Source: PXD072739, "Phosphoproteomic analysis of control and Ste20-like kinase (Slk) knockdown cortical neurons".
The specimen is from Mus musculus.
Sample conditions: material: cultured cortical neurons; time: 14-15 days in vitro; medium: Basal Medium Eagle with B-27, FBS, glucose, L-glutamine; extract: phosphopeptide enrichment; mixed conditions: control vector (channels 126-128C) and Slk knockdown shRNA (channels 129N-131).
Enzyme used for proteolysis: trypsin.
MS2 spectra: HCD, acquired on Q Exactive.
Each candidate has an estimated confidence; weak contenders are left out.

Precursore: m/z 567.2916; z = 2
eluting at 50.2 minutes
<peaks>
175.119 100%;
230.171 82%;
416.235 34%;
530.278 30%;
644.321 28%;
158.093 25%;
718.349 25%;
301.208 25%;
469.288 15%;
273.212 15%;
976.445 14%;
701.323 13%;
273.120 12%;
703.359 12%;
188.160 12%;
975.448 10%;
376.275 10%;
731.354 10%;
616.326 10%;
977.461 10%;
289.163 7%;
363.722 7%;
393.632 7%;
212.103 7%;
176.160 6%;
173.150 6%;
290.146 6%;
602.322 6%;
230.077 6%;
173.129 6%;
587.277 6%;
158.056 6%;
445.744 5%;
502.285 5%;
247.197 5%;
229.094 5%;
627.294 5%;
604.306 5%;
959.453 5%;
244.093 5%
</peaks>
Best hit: [TMT6plex]-ADNNSLDR (99%)
Error: +1.0 ppm; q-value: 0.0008; Neutral mass: 1132.569 Da; Order taken from the database: none
Matched peaks:
- 158.09: y1-NH3
- 175.12: y1
- 229.09: internal NN
- 230.08: internal DN
- 230.17: intact tag
- 273.12: y2-NH3
- 273.21: a1
- 290.15: y2
- 301.21: b1
- 416.24: b2
- 502.29: a3
- 530.28: b3
- 587.28: y5-NH3
- 604.31: y5
- 616.33: a4
- 627.29: b4-NH3
- 644.32: b4
- 701.32: y6-NH3
- 703.36: a5
- 718.35: y6
- 731.35: b5